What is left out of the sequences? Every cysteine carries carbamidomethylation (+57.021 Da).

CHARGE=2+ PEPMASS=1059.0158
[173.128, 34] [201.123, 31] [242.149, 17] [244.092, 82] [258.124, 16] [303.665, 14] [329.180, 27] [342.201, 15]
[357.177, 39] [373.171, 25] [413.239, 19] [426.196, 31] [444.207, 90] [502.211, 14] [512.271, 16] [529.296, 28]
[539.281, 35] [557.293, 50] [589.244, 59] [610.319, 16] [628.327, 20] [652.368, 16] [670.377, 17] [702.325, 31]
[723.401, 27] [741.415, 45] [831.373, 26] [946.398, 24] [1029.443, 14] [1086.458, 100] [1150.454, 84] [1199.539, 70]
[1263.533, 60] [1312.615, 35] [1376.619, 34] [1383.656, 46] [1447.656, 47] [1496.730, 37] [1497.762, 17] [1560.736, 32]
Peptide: SLQDIIAILGM[Oxidation]DELSEED[Dehydrated]K 0.75 / SLQDIIAILGM[Oxidation]DELSEE[Dehydrated]DK 0.10
The doubt is over which residue is modified.
Fragment ions for the leading candidate: y3+ 373.17, y4+ 502.21, y5+ 589.24, y6+ 702.33, y7+ 831.37, y8+ 946.40, y10+ 1150.45, y11+ 1263.53, y12+ 1376.62, y13+ 1447.66, y14+ 1560.74, b2+ 201.12, b3+ 329.18, b4+ 444.21, b5+ 557.29, b6+ 670.38, b7+ 741.42, y10-CH4SO+ 1086.46, y11-CH4SO+ 1199.54, y12-CH4SO+ 1312.62, y13-CH4SO+ 1383.66, b4-H2O+ 426.20, b5-H2O+ 539.28, b6-H2O+ 652.37, b7-H2O+ 723.40, a2+ 173.13, a5+ 529.30, internal LQ 242.15, internal QD 244.09, internal DII 342.20, internal LQD 357.18, internal DIIA 413.24

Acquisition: Species listed for the study: Caenorhabditis elegans and Homo sapiens. Digestion enzyme: trypsin. Note that the data were acquired on Q Exactive HF with HCD fragmentation.